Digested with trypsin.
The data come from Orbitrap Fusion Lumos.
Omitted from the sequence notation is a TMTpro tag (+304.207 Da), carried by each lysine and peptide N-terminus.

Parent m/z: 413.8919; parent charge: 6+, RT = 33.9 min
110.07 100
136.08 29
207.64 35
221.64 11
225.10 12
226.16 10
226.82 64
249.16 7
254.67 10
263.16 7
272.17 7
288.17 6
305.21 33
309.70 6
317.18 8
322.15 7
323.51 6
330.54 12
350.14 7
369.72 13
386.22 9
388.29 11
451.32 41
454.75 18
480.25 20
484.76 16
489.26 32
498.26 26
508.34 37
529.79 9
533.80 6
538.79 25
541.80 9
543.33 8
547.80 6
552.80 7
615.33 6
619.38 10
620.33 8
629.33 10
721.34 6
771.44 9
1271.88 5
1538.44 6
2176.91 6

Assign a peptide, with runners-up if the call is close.
HTVEHSVYVHPDHQGK (firm)

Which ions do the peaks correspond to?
[(110.07, "H immonium"), (136.08, "Y immonium"), (221.64, "b1(2+)"), (225.10, "internal HS"), (226.16, "y1(2+)"), (254.67, "y2(2+)"), (263.16, "b2-H2O(2+)"), (272.17, "b2(2+)"), (305.21, "cleaved tag"), (323.51, "y14(6+)"), (350.14, "internal HPD"), (386.22, "b4(2+)"), (451.32, "y1"), (454.75, "b5(2+)"), (484.76, "y6-NH3(2+)"), (489.26, "b6-H2O(2+)"), (498.26, "b6(2+)"), (508.34, "y2"), (538.79, "b7-H2O(2+)"), (543.33, "b2"), (547.80, "b7(2+)"), (552.80, "y7-H2O(2+)"), (619.38, "y3-NH3"), (620.33, "b8-H2O(2+)"), (629.33, "b8(2+)"), (771.44, "b4")]